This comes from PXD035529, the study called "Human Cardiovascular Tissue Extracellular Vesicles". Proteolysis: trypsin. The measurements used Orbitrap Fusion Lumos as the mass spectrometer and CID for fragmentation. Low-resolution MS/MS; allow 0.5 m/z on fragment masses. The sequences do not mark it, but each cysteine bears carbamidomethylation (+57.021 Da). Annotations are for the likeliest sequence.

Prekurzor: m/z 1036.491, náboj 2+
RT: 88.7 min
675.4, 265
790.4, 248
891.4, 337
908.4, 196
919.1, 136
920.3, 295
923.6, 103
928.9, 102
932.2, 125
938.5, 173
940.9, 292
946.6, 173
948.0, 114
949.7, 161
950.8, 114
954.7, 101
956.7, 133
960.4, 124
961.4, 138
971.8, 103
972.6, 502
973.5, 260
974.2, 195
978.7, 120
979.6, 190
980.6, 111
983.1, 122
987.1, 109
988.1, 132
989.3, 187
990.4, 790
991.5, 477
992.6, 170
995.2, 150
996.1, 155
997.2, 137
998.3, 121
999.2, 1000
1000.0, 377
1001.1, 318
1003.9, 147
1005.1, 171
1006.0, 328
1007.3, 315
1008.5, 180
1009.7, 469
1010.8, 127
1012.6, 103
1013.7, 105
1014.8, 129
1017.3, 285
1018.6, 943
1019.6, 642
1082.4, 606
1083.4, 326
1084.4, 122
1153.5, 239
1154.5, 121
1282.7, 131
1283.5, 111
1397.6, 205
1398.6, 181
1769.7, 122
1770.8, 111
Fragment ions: 675.4 -> b6 or y7, 790.4 -> b7 or y8, 891.4 -> b8, 919.1 -> y9, 990.4 -> b9, 991.5 -> b9 isotope, 1082.4 -> y10, 1083.4 -> y10 isotope, 1153.5 -> b10, 1154.5 -> b10 isotope, 1282.7 -> y12 or b11, 1397.6 -> y13 or b12, 1769.7 -> b16, 1770.8 -> b16 isotope
Call: FVSEIVDTVYEDGDSIQVG (prob. 0.90)
Modified residues: none | Elemental formula: C91H138N20O35 | Monoisotopic mass: 2070.9633 Da | Matched intensity: 27% | Taxon: Homo sapiens | Neutral mass: 2070.967 Da | Order not shown by the fragments: F1-T8, E11-I16, Q17-G19